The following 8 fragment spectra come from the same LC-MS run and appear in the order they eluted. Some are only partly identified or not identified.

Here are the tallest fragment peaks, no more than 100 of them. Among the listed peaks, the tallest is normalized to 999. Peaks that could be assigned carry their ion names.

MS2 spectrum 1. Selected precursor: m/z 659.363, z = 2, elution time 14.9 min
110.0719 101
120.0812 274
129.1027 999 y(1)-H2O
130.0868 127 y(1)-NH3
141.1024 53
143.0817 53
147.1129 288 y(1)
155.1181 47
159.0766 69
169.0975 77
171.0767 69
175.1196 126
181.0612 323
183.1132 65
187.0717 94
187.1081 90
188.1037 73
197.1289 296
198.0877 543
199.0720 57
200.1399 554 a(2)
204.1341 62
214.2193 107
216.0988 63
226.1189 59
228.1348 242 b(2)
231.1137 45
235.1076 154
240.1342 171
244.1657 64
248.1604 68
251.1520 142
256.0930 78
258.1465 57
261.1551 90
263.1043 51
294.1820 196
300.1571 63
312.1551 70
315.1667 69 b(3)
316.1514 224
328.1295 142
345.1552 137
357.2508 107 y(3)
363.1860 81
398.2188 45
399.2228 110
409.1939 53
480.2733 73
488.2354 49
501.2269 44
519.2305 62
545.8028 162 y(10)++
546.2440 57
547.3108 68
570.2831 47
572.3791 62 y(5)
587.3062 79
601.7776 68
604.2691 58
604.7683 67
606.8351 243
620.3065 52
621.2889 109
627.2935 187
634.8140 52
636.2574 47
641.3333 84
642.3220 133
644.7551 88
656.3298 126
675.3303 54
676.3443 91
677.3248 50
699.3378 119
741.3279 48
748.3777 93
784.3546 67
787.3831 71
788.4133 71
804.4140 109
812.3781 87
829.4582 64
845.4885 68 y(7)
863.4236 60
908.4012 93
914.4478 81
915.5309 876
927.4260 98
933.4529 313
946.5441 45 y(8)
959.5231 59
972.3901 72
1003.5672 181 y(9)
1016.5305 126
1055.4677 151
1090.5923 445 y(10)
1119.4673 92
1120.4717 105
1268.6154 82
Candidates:
1. NLSGTC[+57.0215]ISKPIK | 99%
Mods: carbamidomethylation on C6; Chemical formula: C56H100N16O18S

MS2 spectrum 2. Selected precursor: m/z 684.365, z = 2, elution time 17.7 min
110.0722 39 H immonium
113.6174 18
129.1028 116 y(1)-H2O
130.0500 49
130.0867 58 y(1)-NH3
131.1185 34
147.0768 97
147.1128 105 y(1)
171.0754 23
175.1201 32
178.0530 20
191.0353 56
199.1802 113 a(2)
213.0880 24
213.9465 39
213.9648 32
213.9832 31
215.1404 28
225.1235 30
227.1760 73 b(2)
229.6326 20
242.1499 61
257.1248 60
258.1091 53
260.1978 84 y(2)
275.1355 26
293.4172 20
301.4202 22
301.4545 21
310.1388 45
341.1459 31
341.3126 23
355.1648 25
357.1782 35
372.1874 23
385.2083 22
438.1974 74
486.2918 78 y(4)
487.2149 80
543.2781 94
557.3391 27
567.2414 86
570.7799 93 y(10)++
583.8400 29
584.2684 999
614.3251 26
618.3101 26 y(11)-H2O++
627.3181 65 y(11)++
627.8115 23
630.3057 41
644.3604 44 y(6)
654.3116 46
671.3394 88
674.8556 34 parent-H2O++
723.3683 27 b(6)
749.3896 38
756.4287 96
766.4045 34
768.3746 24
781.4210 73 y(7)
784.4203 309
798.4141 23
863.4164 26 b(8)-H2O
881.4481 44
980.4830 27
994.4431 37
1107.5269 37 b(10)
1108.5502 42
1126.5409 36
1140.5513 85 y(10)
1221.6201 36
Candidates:
1. LLTEEHSAPEIK with an M+1 precursor | 99%
Mods: none; Chemical formula: C60H99N15O21

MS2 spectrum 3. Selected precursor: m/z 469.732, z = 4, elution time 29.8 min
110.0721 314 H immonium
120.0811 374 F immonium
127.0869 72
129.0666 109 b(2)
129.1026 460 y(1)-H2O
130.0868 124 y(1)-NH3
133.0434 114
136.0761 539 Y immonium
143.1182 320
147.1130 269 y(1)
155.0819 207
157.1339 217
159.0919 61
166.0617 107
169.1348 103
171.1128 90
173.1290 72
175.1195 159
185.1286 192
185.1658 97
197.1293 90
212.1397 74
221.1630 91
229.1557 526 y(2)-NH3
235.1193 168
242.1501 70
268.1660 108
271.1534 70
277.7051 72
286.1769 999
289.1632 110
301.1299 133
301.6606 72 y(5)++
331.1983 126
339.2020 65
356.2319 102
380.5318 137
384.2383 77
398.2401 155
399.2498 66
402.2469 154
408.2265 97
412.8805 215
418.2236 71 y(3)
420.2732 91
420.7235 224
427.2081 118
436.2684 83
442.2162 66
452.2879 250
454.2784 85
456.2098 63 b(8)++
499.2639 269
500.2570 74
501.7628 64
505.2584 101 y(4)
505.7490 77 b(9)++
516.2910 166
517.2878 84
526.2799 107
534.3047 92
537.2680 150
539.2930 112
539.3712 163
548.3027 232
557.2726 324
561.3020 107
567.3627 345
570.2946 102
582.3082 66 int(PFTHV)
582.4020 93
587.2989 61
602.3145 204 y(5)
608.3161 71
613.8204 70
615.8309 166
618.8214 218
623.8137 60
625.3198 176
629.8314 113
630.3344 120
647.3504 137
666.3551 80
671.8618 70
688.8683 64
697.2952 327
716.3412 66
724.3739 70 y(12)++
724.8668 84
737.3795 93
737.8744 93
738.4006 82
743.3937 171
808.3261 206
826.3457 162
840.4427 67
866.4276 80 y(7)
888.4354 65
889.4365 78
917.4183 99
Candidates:
1. GAYHPFTHVYTPSD[+57.0215]VK | 70%

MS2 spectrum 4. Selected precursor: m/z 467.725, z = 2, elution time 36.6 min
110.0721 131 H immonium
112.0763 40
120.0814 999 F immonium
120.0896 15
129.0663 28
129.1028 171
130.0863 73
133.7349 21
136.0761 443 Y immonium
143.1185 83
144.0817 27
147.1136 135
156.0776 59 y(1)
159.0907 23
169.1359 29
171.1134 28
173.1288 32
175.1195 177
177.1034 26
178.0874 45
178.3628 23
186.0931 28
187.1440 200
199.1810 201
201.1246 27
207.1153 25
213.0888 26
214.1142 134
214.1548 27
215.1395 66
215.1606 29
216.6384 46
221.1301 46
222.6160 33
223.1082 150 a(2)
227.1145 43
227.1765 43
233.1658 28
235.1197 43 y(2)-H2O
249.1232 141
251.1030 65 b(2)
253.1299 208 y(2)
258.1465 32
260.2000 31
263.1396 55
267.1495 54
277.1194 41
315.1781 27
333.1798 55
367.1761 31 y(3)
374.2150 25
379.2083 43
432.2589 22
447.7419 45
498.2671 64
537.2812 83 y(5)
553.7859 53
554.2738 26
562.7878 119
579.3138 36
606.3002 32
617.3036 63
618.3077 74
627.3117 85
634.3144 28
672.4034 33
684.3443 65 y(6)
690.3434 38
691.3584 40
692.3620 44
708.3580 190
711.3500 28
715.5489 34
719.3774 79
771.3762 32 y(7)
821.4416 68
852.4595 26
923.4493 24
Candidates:
1. YSFGINPH | 75%

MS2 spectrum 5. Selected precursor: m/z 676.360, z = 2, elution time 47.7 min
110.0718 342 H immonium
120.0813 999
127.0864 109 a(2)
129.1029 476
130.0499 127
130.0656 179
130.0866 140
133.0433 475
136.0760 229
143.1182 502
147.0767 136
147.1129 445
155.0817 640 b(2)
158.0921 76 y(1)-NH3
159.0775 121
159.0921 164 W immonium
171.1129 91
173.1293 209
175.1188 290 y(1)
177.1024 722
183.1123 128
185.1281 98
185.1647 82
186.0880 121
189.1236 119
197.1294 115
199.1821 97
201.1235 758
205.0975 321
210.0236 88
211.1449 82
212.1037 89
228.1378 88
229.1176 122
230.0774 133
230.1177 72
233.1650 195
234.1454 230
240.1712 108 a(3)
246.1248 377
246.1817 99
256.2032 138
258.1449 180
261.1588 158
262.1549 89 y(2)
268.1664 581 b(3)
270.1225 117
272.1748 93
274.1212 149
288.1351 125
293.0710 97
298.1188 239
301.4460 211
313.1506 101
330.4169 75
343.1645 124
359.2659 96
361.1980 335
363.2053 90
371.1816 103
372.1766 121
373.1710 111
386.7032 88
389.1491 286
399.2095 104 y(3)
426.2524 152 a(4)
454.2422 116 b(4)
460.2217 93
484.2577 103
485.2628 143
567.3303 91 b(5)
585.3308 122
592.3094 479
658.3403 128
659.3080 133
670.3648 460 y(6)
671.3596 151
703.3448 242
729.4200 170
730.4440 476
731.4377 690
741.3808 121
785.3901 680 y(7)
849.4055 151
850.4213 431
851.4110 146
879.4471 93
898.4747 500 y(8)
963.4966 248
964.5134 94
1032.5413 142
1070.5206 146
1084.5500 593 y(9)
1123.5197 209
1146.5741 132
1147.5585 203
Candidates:
1. PGIWIDTGIHSR | 50%
2. PGIWIDTGLHSR | 50%

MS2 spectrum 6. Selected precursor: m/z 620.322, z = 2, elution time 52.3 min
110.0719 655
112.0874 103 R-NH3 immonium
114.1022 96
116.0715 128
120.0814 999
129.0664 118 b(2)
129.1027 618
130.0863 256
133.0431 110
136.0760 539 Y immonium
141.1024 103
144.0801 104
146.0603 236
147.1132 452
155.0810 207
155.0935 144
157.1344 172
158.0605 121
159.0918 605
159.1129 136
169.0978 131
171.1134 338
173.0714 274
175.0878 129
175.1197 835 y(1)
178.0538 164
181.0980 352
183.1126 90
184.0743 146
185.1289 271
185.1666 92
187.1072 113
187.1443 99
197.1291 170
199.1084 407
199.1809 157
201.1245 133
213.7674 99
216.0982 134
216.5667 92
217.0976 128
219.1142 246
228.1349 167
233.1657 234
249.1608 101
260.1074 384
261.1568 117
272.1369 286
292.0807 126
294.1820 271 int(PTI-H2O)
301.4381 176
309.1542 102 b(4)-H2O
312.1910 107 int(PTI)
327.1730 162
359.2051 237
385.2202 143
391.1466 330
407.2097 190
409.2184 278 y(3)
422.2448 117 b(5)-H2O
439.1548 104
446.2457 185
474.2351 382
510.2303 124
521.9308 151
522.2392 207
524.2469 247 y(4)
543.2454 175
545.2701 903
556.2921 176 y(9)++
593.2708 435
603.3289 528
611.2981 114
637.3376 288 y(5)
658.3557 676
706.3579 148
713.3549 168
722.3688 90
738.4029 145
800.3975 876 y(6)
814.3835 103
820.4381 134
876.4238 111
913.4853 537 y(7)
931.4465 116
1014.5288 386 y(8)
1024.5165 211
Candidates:
1. GAPTIYLDYAR | 99%
Mods: none; Chemical formula: C57H86N14O17

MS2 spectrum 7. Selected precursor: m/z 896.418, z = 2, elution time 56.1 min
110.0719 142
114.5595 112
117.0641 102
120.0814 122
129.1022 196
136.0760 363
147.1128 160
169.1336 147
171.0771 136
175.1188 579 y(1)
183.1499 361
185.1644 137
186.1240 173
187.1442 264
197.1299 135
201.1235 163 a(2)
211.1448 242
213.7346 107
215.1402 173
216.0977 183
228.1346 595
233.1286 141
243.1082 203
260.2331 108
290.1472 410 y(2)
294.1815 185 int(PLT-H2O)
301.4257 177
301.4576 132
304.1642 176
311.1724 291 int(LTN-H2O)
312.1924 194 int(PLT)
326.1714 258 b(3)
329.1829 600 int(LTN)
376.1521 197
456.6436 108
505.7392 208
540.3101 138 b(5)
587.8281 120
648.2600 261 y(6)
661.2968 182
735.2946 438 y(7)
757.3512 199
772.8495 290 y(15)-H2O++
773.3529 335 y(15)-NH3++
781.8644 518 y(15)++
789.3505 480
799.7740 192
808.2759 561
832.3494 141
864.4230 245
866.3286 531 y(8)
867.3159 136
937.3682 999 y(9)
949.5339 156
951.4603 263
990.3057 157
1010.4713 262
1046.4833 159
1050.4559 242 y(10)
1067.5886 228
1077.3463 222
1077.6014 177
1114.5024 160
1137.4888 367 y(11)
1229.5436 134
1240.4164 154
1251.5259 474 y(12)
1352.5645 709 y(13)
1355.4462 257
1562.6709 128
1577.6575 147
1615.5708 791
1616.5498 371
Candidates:
1. LDPLTNSLAMSGGEDDR with an M+1 precursor | 99%
Mods: none; Chemical formula: C72H119N21O30S

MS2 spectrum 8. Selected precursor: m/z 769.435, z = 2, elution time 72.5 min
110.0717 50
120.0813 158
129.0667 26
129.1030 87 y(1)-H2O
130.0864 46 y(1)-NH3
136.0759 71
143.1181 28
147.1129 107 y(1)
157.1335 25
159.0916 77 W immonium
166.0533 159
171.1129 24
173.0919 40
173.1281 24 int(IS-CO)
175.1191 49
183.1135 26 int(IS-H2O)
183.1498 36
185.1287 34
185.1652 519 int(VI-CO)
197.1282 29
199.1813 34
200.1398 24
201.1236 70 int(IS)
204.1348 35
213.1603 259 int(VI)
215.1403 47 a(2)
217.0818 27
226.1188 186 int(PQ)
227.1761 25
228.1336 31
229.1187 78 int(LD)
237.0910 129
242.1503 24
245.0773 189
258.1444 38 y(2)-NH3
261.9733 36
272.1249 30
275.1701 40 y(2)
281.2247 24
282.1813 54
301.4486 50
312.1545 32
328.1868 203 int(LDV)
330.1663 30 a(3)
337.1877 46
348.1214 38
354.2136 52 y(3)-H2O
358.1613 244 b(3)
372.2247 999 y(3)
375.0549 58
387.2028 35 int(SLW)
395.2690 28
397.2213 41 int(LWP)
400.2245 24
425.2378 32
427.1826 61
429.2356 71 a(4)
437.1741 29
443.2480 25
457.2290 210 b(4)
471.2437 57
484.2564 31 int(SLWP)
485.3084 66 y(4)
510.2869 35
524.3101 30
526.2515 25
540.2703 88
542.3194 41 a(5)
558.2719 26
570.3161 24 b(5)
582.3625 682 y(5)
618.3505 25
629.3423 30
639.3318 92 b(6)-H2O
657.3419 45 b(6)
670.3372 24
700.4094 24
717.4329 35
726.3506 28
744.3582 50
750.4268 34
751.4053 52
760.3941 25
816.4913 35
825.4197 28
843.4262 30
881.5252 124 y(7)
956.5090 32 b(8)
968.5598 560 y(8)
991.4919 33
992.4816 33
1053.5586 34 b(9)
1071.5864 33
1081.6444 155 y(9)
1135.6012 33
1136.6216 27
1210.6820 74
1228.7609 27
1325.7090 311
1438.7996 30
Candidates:
1. ELDVISLWPLPQK | 75%

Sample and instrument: The sample originates from Danio rerio. Sample details: material: gastrointestinal tract. Cleaved with trypsin. Fragmentation by HCD; spectra measured on Q Exactive HF.